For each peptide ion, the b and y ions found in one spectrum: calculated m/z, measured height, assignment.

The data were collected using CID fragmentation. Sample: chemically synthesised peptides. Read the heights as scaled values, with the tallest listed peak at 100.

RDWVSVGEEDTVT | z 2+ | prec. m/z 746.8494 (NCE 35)
> 1373.633   2 b12
> 1274.565   20 b11
> 1221.563   2 y11
> 1173.517   7 b10
> 1058.490   10 b9
> 1035.484   3 y10
> 936.416   36 y9
> 929.448   16 b8
> 849.384   11 y8
> 800.405   5 b7
> 750.315   1 y7
> 693.294   4 y6
> 687.320   100 b12++
> 644.315   18 b5
> 637.786   58 b11++
> 587.262   3 b10++
> 564.251   8 y5
> 557.283   59 b4
> 458.215   3 b3
> 435.209   1 y4
> 372.195   1 b6++
> 320.182   1 y3
> 272.135   1 b2
> 219.134   1 y2

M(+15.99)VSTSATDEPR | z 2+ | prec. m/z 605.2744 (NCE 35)
> 1062.506   2 y10
> 1035.430   1 b10
> 963.438   100 y9
> 938.377   11 b9
> 876.406   35 y8
> 809.335   9 b8
> 775.358   30 y7
> 694.308   3 b7
> 688.326   23 y6
> 617.289   26 y5
> 593.260   7 b6
> 531.757   1 y10++
> 522.223   4 b5
> 516.241   12 y4
> 482.223   1 y9++
> 435.191   5 b4
> 401.214   14 y3
> 388.183   1 y7++
> 334.143   11 b3
> 309.148   1 y5++
> 272.172   23 y2
> 247.111   36 b2
> 175.119   1 y1

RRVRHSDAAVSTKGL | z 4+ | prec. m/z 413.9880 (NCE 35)
> 948.500   1 y10
> 907.497   1 b7
> 861.468   1 y9
> 748.918   1 y14++
> 746.441   9 y8
> 732.911   1 b13++
> 705.438   1 b5
> 675.404   1 y7
> 668.863   1 b12++
> 621.333   1 y12++
> 618.339   1 b11++
> 604.366   9 y6
> 574.823   8 b10++
> 568.379   1 b4
> 543.283   1 y11++
> 525.289   46 b9++
> 505.298   35 y5
> 489.771   18 b8++
> 488.943   10 b13+++
> 474.753   1 y10++
> 454.252   6 b7++
> 447.581   1 y13+++
> 446.245   4 b12+++
> 431.237   1 y9++
> 418.266   2 y4
> 414.558   1 y12+++
> 383.551   41 b10+++
> 373.724   1 y8++
> 353.223   1 b5++
> 350.529   51 b9+++
> 338.205   1 y7++
> 326.850   13 b8+++
> 317.218   6 y3
> 313.210   1 b2
> 303.171   100 b7+++
> 302.687   3 y6++
> 284.693   1 b4++
> 264.828   1 b6+++
> 253.153   3 y5++
> 235.817   1 b5+++
> 209.637   1 y4++
> 206.643   1 b3++
> 190.131   1 b4+++
> 189.123   5 y2
> 159.113   1 y3++
> 157.108   1 b2++
> 132.102   1 y1

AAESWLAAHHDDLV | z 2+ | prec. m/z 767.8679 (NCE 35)
> 1417.650   1 b13
> 1392.654   1 y12
> 1304.565   1 b12
> 1263.612   3 y11
> 1189.538   1 b11
> 1176.580   4 y10
> 1074.512   4 b10
> 990.500   16 y9
> 937.453   5 b9
> 877.416   23 y8
> 806.379   12 y7
> 800.394   2 b8
> 735.342   13 y6
> 732.349   5 y13++
> 729.357   5 b7
> 709.328   89 b13++
> 696.831   9 y12++
> 658.320   5 b6
> 652.786   100 b12++
> 632.309   9 y11++
> 598.283   8 y5
> 595.273   7 b11++
> 588.793   2 y10++
> 545.235   3 b5
> 537.759   1 b10++
> 469.230   2 b9++
> 461.224   1 y4
> 439.212   1 y8++
> 359.156   1 b4
> 346.197   1 y3
> 272.124   1 b3
> 231.170   1 y2

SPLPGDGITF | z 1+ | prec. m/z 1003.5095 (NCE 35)
> 916.477   1 y9
> 838.430   11 b9
> 819.425   18 y8
> 737.383   22 b8
> 706.341   100 y7
> 624.299   2 b7
> 609.288   1 y6
> 567.277   9 b6
> 552.266   1 y5
> 452.250   1 b5
> 437.239   1 y4
> 395.229   1 b4
> 380.218   1 y3
> 298.176   1 b3

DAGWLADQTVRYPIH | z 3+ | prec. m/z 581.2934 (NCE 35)
> 1376.659   1 b12
> 1213.596   1 b11
> 1128.580   1 y9
> 1057.495   1 b10
> 1013.553   1 y8
> 958.427   1 b9
> 885.494   1 y7
> 857.379   1 b8
> 813.923   1 y14++
> 793.902   1 b14++
> 784.446   1 y6
> 778.404   65 y13++
> 749.894   36 y12++
> 737.360   1 b13++
> 729.320   1 b7
> 688.833   1 b12++
> 685.378   1 y5
> 614.293   6 b6
> 607.302   2 b11++
> 600.312   100 y10++
> 564.793   20 y9++
> 543.256   33 b5
> 529.277   2 y4
> 507.280   5 y8++
> 443.251   3 y7++
> 430.172   37 b4
> 392.727   4 y6++
> 366.214   1 y3
> 343.193   2 y5++
> 269.161   1 y2
> 265.142   1 y4++
> 244.093   12 b3
> 187.071   5 b2

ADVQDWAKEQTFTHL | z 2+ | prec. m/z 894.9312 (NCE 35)
> 1602.791   1 y13
> 1520.702   14 b13
> 1503.723   12 y12
> 1419.654   16 b12
> 1375.664   19 y11
> 1272.585   7 b11
> 1260.637   30 y10
> 1171.538   15 b10
> 1074.558   46 y9
> 1043.479   29 b9
> 1003.521   32 y8
> 914.437   5 b8
> 875.426   28 y7
> 859.413   22 y14++
> 829.384   76 b14++
> 801.899   100 y13++
> 786.342   32 b7
> 760.854   19 b13++
> 752.365   25 y12++
> 746.383   32 y6
> 715.305   27 b6
> 710.331   10 b12++
> 688.336   24 y11++
> 630.822   9 y10++
> 618.325   17 y5
> 586.273   15 b10++
> 529.225   13 b5
> 522.243   5 b9++
> 517.277   15 y4
> 502.264   5 y8++
> 438.217   3 y7++
> 414.198   5 b4
> 370.208   13 y3
> 286.140   3 b3
> 269.161   10 y2

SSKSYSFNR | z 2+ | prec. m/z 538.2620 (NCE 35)
> 988.485   1 y8
> 901.453   13 y7
> 901.405   13 b8
> 787.362   5 b7
> 773.358   100 y6
> 686.326   46 y5
> 640.294   5 b6
> 553.262   6 b5
> 523.262   46 y4
> 494.746   19 y8++
> 451.230   67 y7++
> 451.206   67 b8++
> 436.230   10 y3
> 394.185   3 b7++
> 390.198   14 b4
> 387.182   3 y6++
> 303.166   8 b3
> 289.162   3 y2
> 277.134   3 b5++
> 262.135   4 y4++
> 175.119   9 y1
> 175.071   9 b2

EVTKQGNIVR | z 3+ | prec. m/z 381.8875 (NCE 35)
> 757.384   2 b7
> 686.394   1 y6
> 643.341   2 b6
> 586.320   1 b5
> 558.336   6 y5
> 507.806   4 y9++
> 501.314   11 y4
> 485.272   18 b9++
> 458.272   54 y8++
> 458.261   54 b4
> 435.738   9 b8++
> 407.748   63 y7++
> 387.271   24 y3
> 379.196   1 b7++
> 343.701   47 y6++
> 330.166   100 b3
> 322.174   12 b6++
> 279.672   10 y5++
> 274.187   48 y2
> 251.161   8 y4++
> 229.118   5 b2
> 194.139   3 y3++
> 175.119   28 y1

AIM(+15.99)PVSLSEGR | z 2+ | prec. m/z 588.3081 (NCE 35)
> 1001.497   1 b10
> 991.488   8 y9
> 944.476   1 b9
> 844.452   100 y8
> 815.433   1 b8
> 747.400   1 y7
> 728.401   3 b7
> 648.331   12 y6
> 615.317   2 b6
> 561.299   4 y5
> 552.790   1 y10++
> 528.285   6 b5
> 496.247   75 y9++
> 448.215   5 y4
> 429.217   1 b4
> 422.730   1 y8++
> 361.183   1 y3
> 332.164   29 b3
> 232.140   1 y2
> 185.128   2 b2

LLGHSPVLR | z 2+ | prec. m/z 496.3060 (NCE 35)
> 878.521   3 y8
> 817.493   5 b8
> 765.437   67 y7
> 708.415   10 y6
> 704.409   2 b7
> 605.341   1 b6
> 571.356   77 y5
> 508.288   12 b5
> 484.324   53 y4
> 439.764   49 y8++
> 421.256   19 b4
> 409.250   1 b8++
> 387.271   2 y3
> 383.222   100 y7++
> 354.711   32 y6++
> 303.174   1 b6++
> 288.203   2 y2
> 286.182   1 y5++
> 284.197   2 b3
> 227.175   9 b2
> 211.132   1 b4++
> 175.119   4 y1